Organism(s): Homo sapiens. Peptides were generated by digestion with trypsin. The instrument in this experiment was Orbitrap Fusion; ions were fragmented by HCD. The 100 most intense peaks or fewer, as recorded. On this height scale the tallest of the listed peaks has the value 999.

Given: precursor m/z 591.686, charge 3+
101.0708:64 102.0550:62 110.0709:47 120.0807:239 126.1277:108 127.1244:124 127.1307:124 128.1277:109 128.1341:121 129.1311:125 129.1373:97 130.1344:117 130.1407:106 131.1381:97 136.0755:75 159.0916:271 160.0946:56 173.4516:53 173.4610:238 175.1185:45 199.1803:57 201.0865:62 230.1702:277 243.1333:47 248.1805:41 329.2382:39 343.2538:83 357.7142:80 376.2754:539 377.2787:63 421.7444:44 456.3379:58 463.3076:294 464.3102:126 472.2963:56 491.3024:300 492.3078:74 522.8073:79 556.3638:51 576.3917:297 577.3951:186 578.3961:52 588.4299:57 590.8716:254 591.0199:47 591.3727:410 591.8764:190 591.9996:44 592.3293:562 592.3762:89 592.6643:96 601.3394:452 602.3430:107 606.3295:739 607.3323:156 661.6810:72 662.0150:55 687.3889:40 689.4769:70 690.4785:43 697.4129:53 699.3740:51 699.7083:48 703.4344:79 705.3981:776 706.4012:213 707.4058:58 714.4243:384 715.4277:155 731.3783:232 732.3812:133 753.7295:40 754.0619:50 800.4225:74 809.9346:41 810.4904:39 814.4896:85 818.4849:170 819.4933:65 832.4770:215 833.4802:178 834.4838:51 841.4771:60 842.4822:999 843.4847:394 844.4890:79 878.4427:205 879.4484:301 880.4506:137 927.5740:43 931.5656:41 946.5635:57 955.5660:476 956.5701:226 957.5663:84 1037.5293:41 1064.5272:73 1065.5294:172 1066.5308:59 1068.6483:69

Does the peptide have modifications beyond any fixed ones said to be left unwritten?
Yes. To report: a TMT 6/10/11-plex tag on the N-terminus, deamidation on N9 and a TMT 6/10/11-plex tag on K11.

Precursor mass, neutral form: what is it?
1772.036 Da, the result of (m/z minus 1.00728) times 3.

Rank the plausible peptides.
#1 [TMT6plex]-IEELQLIVN[Deamidated]DK[TMT6plex] [almost certain]

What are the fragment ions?
101.0708 -> Q immonium; 102.0550 -> E immonium; 126.1277 -> reporter; 127.1244 -> reporter; 127.1307 -> reporter; 128.1277 -> reporter; 128.1341 -> reporter; 129.1311 -> reporter; 129.1373 -> reporter; 130.1344 -> reporter; 130.1407 -> reporter; 131.1381 -> reporter; 230.1702 -> whole tag; 243.1333 -> int EL; 343.2538 -> b1; 376.2754 -> y1; 377.2787 -> y1 13C; 472.2963 -> b2; 491.3024 -> y2; 492.3078 -> y2 13C; 601.3394 -> b3; 602.3430 -> b3 13C; 606.3295 -> y3; 607.3323 -> y3 13C; 687.3889 -> y4-H2O; 705.3981 -> y4; 706.4012 -> y4 13C; 707.4058 -> y4 13C2; 714.4243 -> b4; 715.4277 -> b4 13C; 814.4896 -> a5; 818.4849 -> y5; 819.4933 -> y5 13C; 842.4822 -> b5; 843.4847 -> b5 13C; 844.4890 -> b5 13C2; 927.5740 -> a6; 931.5656 -> y6; 955.5660 -> b6; 956.5701 -> b6 13C; 957.5663 -> b6 13C2; 1068.6483 -> b7

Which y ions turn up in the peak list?
y1, y2, y3, y4, y5 and y6.

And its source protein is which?
26S proteasome regulatory subunit 8 (PSMC5, P62195), residues 28 to 38.

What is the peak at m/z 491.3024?
The peak at m/z 491.3024 comes from y2, that is, the last 2 residues (DK), charge 1+.

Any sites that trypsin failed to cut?
No missed sites.